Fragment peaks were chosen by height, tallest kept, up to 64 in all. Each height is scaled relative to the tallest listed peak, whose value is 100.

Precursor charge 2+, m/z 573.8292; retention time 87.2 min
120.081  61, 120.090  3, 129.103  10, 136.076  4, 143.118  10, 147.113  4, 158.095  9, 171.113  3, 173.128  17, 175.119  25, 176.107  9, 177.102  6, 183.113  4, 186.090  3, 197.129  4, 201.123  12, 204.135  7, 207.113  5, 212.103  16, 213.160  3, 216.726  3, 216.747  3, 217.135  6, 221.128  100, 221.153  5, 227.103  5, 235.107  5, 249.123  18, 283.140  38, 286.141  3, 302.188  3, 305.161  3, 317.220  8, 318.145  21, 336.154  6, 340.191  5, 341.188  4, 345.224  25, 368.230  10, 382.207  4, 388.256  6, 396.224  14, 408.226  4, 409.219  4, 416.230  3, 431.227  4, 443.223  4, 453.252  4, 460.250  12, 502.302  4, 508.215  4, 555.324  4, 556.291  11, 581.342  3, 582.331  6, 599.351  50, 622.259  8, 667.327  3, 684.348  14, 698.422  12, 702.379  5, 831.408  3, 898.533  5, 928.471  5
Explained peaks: 120.081 (immonium F) | 129.103 (y1-18) | 143.118 (internal-LG-28) | 147.113 (y1) | 171.113 (internal-LG) | 173.128 (internal-SI-28) | 183.113 (internal-SI-18) | 186.090 (internal-NA) | 197.129 (internal-VP) | 201.123 (internal-SI) | 204.135 (y2) | 207.113 (internal-FS-28) | 212.103 (internal-PN) | 213.160 (internal-IV) | 221.128 (a2) | 235.107 (internal-FS) | 249.123 (b2) | 283.140 (internal-PNA) | 317.220 (y3) | 318.145 (b3-18) | 336.154 (b3) | 382.207 (internal-VPNA) | 388.256 (y4) | 396.224 (internal-PNAL) | 431.227 (b4-18) | 502.302 (y5) | 582.331 (y6-17) | 599.351 (y6) | 698.422 (y7) | 898.533 (y9)
Best candidate: TFSIVPNALGK, very high
Modifications: none | Formula: C53H87N13O15 | Calculated monoisotopic mass: 1145.6445 Da | Precursor mass error: -0.5 ppm | Explained intensity: 67% | Termini: one end was not made by the enzyme | Order taken from the database: T1-F2

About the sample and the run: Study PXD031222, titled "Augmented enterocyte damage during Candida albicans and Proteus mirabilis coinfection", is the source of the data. Organisms in this study: Candida albicans and Proteus mirabilis HI4320. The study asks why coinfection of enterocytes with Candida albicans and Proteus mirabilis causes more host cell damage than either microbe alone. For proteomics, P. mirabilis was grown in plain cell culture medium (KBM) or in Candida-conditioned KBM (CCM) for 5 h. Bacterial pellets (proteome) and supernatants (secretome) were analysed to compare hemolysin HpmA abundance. Recorded for this sample: strain: HI4320; medium: KBM cell culture medium; treatment: none (unconditioned medium); time: 5 h. Digestion was done with trypsin. Mass spectrometer: Q Exactive HF.